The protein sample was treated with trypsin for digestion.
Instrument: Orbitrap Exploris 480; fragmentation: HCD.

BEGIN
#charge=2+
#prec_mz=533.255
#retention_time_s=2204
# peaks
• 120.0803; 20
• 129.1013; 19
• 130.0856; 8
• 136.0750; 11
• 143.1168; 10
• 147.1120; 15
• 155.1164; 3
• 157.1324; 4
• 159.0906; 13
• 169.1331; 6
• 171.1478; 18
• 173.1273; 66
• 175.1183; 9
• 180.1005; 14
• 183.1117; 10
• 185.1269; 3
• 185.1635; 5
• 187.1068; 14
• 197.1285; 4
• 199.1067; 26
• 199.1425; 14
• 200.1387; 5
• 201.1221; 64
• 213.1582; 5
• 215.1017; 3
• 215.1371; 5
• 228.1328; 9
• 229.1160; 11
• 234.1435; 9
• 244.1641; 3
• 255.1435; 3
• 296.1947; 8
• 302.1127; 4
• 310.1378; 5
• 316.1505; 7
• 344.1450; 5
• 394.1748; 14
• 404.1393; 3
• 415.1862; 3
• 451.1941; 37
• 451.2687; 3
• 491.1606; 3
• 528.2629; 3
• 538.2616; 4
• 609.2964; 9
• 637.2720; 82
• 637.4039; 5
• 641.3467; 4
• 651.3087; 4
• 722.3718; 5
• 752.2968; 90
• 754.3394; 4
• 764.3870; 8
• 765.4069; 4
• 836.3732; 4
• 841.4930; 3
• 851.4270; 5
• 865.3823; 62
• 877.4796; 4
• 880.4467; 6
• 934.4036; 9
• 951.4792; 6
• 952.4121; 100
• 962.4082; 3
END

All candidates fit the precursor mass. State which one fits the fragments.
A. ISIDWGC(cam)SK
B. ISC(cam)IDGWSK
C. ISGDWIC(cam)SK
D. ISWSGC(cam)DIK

ISIDWGC(cam)SK, option A.

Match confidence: near certain, 99%
Peak identities: 147.11 y1, 234.14 y2, 394.17 y3, 451.19 y4, 637.27 y5, 752.30 y6, 865.38 y7, 952.41 y8, 201.12 b2, 129.10 y1-H2O, 130.09 y1-NH3, 310.14 y5-H2O²⁺, 934.40 y8-H2O, 183.11 b2-H2O, 296.19 b3-H2O, 173.13 a2, 229.12 internal ID, 302.11 internal DW, 316.15 internal SID, 404.14 internal WGC(cam), 159.09 Imm-W